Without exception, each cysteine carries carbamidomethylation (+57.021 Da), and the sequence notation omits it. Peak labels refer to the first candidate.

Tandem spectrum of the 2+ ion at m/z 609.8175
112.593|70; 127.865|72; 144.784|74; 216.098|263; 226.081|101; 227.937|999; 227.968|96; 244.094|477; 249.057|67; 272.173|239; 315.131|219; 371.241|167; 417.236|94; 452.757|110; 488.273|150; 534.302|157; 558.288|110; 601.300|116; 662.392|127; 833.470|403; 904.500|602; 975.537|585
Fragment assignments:
y(8)	904.500
y(9)	975.537
b(2)	244.094
y(7)	833.470
a(2)	216.098
y(2)	272.173
b(3)	315.131
y(3)	371.241
y(4)	534.302
y(9)++	488.273
y(5)	662.392
precursor-NH3++	601.300
y(8)++	452.757
b(2)-H2O	226.081
y(7)++	417.236
Proposed peptides:
1. NEAAGNKYVPR [confident, 99%]
Monoisotopic mass: 1217.6153 Da
Mass error: +4.2 ppm
Share of listed intensity explained: 72%
Backbone bonds with an ion: 7 of 10
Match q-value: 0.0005
Residues the ladder does not order: N1-E2, G5-N6, P10-R11

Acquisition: Organisms in this study: Mus musculus and Heterocephalus glaber. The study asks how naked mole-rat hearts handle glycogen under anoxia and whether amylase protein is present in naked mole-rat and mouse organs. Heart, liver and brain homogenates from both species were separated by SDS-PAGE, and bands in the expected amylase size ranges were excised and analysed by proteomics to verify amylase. Sample conditions: extract: in-gel tryptic digest. Enzyme: trypsin. The mass spectrometer used was Orbitrap Exploris 480, with HCD as the fragmentation method.